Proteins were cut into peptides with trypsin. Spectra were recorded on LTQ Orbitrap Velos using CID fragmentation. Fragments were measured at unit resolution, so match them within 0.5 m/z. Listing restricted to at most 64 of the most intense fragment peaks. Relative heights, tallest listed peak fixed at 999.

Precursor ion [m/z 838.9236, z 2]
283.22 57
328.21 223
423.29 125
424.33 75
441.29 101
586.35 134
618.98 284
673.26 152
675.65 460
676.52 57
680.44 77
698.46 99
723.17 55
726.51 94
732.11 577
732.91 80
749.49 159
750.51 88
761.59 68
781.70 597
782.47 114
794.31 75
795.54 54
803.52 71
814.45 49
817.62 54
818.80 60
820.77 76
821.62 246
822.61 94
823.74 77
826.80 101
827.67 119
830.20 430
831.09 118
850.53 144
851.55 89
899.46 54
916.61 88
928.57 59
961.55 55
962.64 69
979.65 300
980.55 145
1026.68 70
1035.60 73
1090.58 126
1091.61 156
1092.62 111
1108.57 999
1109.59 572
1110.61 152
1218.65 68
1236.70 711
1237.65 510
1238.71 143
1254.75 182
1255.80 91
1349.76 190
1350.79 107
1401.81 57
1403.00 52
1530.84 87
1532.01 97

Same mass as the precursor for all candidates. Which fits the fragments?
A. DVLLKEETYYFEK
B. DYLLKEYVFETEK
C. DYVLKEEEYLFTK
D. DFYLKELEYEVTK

Chosen: A (DVLLKEETYYFEK). Matches (b and y ions) = 21 for A, 4 for B, 3 for C and 3 for D.

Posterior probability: 0.99
Peak labels: [(328.21, "b3"), (423.29, "y3"), (441.29, "b4"), (586.35, "y4"), (618.98, "y9^2 or b10-H2O^2"), (675.65, "y10^2"), (680.44, "b6-H2O"), (698.46, "b6"), (723.17, "y11-H2O^2"), (732.11, "y11^2"), (749.49, "y5"), (750.51, "y5 isotope"), (781.70, "y12^2"), (827.67, "b7"), (830.20, "p-H2O^2"), (850.53, "y6"), (851.55, "y6 isotope"), (928.57, "b8"), (961.55, "y7-H2O"), (962.64, "y7-NH3"), (979.65, "y7"), (980.55, "y7 isotope"), (1090.58, "y8-H2O"), (1091.61, "b9"), (1092.62, "b9 isotope"), (1108.57, "y8"), (1109.59, "y8 isotope"), (1218.65, "y9-H2O"), (1236.70, "y9"), (1237.65, "y9 isotope"), (1254.75, "b10"), (1255.80, "b10 isotope"), (1349.76, "y10"), (1350.79, "y10 isotope"), (1401.81, "b11"), (1403.00, "b11 isotope"), (1530.84, "b12"), (1532.01, "b12 isotope")]